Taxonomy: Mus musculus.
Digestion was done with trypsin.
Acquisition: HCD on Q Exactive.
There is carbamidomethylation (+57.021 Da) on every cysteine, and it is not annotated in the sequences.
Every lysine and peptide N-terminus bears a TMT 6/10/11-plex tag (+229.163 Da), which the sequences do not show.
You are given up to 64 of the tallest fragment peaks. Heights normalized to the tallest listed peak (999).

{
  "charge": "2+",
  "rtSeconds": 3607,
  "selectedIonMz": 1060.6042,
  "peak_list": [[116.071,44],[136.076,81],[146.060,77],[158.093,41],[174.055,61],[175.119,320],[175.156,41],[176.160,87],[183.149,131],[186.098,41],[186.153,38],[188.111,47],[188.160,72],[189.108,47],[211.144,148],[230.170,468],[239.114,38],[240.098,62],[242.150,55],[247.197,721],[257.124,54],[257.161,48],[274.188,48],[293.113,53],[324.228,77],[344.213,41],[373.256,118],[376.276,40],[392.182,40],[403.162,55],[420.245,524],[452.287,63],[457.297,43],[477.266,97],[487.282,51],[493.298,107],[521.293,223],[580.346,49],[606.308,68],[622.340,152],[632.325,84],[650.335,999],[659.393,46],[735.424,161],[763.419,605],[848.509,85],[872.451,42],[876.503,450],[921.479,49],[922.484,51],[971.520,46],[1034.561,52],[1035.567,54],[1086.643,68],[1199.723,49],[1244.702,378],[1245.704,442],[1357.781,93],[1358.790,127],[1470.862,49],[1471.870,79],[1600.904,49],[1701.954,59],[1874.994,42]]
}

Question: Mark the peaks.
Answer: 175.119 y1; 274.188 y2; 373.256 y3; 921.479 y7; 1034.561 y8; 1244.702 y10; 1357.781 y11; 1470.862 y12; 420.245 b1; 521.293 b2; 650.335 b3; 763.419 b4; 876.503 b5; 1086.643 b7; 1199.723 b8; 158.093 y1-17; 257.161 y2-17; 632.325 b3-18; 1600.904 b11-18; 493.298 a2; 622.340 a3; 735.424 a4; 848.509 a5; 183.149 int LP-28; 211.144 int LP; 242.150 int IQ; 257.124 int QQ; 293.113 int YE; 324.228 int LLP; 392.182 int YEV; 452.287 int PLIQ; 580.346 int PLIQQ; 136.076 Y immonium; 230.170 tag ion; 922.484 y7 M+1; 1035.567 y8 M+1; 1245.704 y10 M+1; 1358.790 y11 M+1; 1471.870 y12 M+1

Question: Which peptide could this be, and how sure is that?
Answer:
1. W(kyn)TELLPLIQQYEVVR | 90%

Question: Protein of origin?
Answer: Ribonuclease inhibitor (Rnh1, Q91VI7), residues 15 to 29.

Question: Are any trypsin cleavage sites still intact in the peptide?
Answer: No missed sites.

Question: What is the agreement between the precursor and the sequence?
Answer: Theoretical m/z = 1060.6013, thus error = +2.7 ppm.